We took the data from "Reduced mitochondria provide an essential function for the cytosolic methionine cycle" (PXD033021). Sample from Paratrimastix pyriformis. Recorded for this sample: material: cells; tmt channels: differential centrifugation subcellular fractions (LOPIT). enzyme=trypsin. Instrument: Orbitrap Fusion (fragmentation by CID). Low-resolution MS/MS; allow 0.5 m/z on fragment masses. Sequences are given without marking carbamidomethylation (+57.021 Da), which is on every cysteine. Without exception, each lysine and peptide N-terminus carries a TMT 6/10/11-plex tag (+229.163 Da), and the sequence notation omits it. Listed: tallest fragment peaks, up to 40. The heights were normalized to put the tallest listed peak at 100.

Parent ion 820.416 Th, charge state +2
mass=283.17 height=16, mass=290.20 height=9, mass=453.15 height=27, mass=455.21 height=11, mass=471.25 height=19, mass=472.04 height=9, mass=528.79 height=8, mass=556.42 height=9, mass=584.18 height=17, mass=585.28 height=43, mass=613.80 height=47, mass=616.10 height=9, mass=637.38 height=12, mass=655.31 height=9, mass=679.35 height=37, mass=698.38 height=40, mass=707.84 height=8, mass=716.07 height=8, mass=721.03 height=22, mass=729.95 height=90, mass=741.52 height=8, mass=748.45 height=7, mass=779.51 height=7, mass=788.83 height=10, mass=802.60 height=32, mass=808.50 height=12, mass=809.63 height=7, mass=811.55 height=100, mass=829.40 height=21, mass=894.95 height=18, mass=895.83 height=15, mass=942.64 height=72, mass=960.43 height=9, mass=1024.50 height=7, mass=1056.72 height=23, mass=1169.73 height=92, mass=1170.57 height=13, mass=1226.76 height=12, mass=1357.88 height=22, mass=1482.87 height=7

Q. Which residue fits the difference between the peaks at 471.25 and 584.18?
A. Gap of 112.93 observed, consistent with residue mass 113.08 for leucine or isoleucine (L/I).

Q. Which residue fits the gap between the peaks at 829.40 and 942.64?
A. Delta = 113.24; match: leucine or isoleucine (L/I) (residue mass 113.08).

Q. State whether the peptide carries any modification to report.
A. No modification to report.

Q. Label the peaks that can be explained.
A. y2 (283.17), y4 (471.25), y5 (584.18), y6 (698.38), y9 (1024.50), b4 (616.10), b6 (829.40), b7 (942.64), b8 (1056.72), b9 (1169.73), b10 (1226.76), b11 (1357.88), y4-H2O (453.15), b9 M+1 (1170.57)

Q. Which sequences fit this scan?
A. {"DDGVNVINIGMTY": "99%"}

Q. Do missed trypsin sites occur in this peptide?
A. Missed cleavages: none.

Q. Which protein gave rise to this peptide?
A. Small ribosomal subunit protein uS2 (PAPYR_6278, A0ABQ8UFG5), residues 354 to 366.